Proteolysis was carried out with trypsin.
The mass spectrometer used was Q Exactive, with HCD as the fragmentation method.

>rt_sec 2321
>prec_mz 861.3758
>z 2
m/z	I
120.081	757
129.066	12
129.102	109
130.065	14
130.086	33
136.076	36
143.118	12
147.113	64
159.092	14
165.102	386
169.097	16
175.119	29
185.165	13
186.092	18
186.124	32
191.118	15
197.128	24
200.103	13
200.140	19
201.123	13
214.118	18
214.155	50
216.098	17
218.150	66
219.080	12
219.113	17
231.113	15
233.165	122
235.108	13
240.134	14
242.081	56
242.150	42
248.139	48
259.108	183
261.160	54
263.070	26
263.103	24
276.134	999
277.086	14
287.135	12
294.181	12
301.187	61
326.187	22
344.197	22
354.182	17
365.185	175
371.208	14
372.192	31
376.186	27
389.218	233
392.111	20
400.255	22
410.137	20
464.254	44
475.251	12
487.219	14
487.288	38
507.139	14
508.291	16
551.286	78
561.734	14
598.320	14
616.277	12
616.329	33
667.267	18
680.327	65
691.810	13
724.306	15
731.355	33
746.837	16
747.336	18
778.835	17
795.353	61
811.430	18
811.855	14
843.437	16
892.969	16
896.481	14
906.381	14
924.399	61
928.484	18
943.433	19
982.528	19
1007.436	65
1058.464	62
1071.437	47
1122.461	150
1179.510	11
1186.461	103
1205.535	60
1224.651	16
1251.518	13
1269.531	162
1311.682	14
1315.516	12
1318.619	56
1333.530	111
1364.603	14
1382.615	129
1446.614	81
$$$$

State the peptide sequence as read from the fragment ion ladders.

Taking the precursor at m/z 861.3758 with its charge of 2+, we get a neutral mass of 1720.737 Da.

y ions, from the C-terminus, starting at water plus a proton (19.018):
y1 147.113: +128.095 = K
y2 218.150: +71.037 = A
y3 365.185: +147.035 = M(+15.99)
y4 464.254: +99.069 = V
y5 551.286: +87.032 = S
y6 680.327: +129.041 = E
y7 795.353: +115.026 = D
y8 924.399: +129.046 = E
y9 1071.437: +147.038 = M(+15.99)
y10 1186.461: +115.024 = D
y11 1333.530: +147.069 = F
y12 1446.614: +113.084 = L/I
Remainder from the last y ion to MH+: 275.13 = tentatively F + Q, or K + M(+15.99), order unknown

b-ion series, N-terminus onward, starting at 1.007 (a proton):
b2 276.134: +275.127 = tentatively F + Q, or K + M(+15.99), order unknown
b3 389.218: +113.084 = L/I

Partial sequence: <275.127>LFDM(+15.99)EDESVM(+15.99)AK. I and L are not distinguished.

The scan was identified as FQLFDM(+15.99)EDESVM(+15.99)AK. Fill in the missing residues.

275.127 Da is FQ, whose residues add up to 275.127.
Total: 1720.732 Da calculated, 1720.737 Da from the precursor.

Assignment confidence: confident, 99%
Peaks accounted for:
* 120.081 = immonium F
* 129.102 = y1-H2O
* 130.086 = y1-NH3
* 147.113 = y1
* 200.140 = y2-H2O
* 201.123 = y2-NH3
* 214.155 = internal QL-CO
* 218.150 = y2
* 219.080 = internal M(+15.99)A
* 233.165 = internal LF-CO
* 235.108 = internal FD-CO
* 242.150 = internal QL
* 248.139 = a2
* 259.108 = b2-NH3
* 261.160 = internal LF
* 263.070 = internal DM(+15.99)
* 263.103 = internal FD
* 276.134 = b2
* 277.086 = internal M(+15.99)E
* 301.187 = y3-CH4SO
* 365.185 = y3
* 371.208 = b3-H2O
* 372.192 = b3-NH3
* 376.186 = internal LFD
* 389.218 = b3
* 392.111 = internal DM(+15.99)E
* 400.255 = y4-CH4SO
* 410.137 = internal FDM(+15.99)
* 464.254 = y4
* 487.288 = y5-CH4SO
* 507.139 = internal DM(+15.99)ED
* 551.286 = y5
* 616.329 = y6-CH4SO
* 667.267 = y11++
* 680.327 = y6
* 731.355 = y7-CH4SO
* 778.835 = y13-H2O++
* 795.353 = y7
* 906.381 = y8-H2O
* 924.399 = y8
* 1007.436 = y9-CH4SO
* 1071.437 = y9
* 1122.461 = y10-CH4SO
* 1186.461 = y10
* 1269.531 = y11-CH4SO
* 1315.516 = y11-H2O
* 1333.530 = y11
* 1382.615 = y12-CH4SO
* 1446.614 = y12